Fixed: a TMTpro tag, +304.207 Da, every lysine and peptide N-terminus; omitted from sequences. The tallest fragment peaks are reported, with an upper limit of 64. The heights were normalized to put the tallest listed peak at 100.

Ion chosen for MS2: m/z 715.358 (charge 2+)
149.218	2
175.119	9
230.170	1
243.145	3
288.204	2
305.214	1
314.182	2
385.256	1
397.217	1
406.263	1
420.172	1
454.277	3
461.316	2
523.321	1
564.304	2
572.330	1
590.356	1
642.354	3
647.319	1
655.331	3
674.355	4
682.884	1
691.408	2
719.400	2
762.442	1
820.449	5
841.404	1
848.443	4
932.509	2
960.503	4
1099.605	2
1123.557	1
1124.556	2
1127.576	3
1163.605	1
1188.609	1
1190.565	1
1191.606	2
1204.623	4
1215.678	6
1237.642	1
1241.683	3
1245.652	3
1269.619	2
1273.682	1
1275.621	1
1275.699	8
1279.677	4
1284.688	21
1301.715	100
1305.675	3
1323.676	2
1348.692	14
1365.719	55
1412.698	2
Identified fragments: 175.119 [y1], 288.204 [y2], 461.316 [b1], 590.356 [b2], 719.400 [b3], 848.443 [b4], 647.319 [y5-CH4SO], 1191.606 [b7-CH4SO], 691.408 [a3], 820.449 [a4], 305.214 [intact tag]
Proposed sequence: REEEM(ox)M(ox)IR
P(correct): 90%
Alternatives: nothing close
Matched intensity: 10%; Bonds covered: 6 of 7; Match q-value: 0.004; From protein: Splicing factor, proline- and glutamine-rich (Sfpq, Q8VIJ6); Order not shown by the fragments: none

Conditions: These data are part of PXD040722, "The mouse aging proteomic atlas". The sample was prepared from Mus musculus. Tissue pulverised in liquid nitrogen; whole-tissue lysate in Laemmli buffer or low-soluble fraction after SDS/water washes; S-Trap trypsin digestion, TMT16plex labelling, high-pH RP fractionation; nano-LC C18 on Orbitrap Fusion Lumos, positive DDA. Sample conditions: strain: C57BL/6J; genotype: wild type; mixed in run: ages 6, 15, 24 and 30 months. Proteins were proteolysed with trypsin. The experiment used Orbitrap Fusion Lumos as its mass spectrometer.